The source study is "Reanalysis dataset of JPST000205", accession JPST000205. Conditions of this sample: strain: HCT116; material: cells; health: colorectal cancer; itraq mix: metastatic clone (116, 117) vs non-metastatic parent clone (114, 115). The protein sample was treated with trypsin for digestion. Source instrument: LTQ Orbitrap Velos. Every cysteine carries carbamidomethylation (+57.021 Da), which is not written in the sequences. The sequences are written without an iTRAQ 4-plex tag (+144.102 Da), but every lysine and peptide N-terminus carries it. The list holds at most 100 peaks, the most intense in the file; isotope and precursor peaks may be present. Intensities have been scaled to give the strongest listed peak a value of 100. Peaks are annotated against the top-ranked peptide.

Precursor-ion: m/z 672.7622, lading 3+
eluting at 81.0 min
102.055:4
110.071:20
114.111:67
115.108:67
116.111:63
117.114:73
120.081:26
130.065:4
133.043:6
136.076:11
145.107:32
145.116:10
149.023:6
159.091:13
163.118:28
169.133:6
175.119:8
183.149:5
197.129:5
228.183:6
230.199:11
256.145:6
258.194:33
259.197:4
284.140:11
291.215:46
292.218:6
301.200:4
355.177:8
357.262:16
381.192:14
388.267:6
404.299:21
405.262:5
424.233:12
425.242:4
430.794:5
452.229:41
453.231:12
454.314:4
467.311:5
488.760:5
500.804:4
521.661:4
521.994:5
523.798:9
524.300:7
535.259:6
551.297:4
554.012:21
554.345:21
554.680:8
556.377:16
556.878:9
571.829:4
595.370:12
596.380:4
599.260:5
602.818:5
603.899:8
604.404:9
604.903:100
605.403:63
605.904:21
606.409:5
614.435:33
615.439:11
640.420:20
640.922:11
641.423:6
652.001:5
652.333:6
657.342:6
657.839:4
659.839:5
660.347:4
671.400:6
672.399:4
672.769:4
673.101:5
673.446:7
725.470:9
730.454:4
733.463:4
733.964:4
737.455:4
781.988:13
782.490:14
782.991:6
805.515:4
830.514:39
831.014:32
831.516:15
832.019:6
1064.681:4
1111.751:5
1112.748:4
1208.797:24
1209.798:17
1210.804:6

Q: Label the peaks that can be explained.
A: 114.111 [reporter ion], 115.108 [reporter ion], 116.111 [reporter ion], 117.114 [reporter ion], 159.091 [imm W], 169.133 [internal VP-CO], 197.129 [internal VP], 230.199 [a1], 256.145 [internal PW-CO], 258.194 [b1], 259.197 [b1 isotope], 284.140 [internal PW], 291.215 [y1], 292.218 [y1 isotope], 355.177 [internal PWA], 357.262 [b2], 381.192 [internal PPW], 404.299 [y2], 452.229 [internal PPWA], 453.231 [internal PPWA isotope], 454.314 [b3], 467.311 [internal PPK], 521.661 [y11+++], 521.994 [y11+++ isotope], 554.012 [y12+++], 554.345 [y12+++ isotope], 554.680 [y12+++ 2nd isotope], 556.377 [y7++], 556.878 [y7++ isotope], 595.370 [internal PPKQ], 604.903 [y8++], 605.403 [y8++ isotope], 605.904 [y8++ 2nd isotope], 606.409 [y8++ 3rd isotope], 614.435 [y4], 615.439 [y4 isotope], 640.420 [y9++], 640.922 [y9++ isotope], 641.423 [y9++ 2nd isotope], 725.470 [y5-NH3], 733.463 [y10++], 733.964 [y10++ isotope], 737.455 [b5], 781.988 [y11++], 782.490 [y11++ isotope], 782.991 [y11++ 2nd isotope], 830.514 [y12++], 831.014 [y12++ isotope], 831.516 [y12++ 2nd isotope], 832.019 [y12++ 3rd isotope], 1111.751 [y7], 1112.748 [y7 isotope], 1208.797 [y8], 1209.798 [y8 isotope], 1210.804 [y8 2nd isotope]

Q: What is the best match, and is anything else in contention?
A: {"IVPPWAPPKQPILK": 0.99}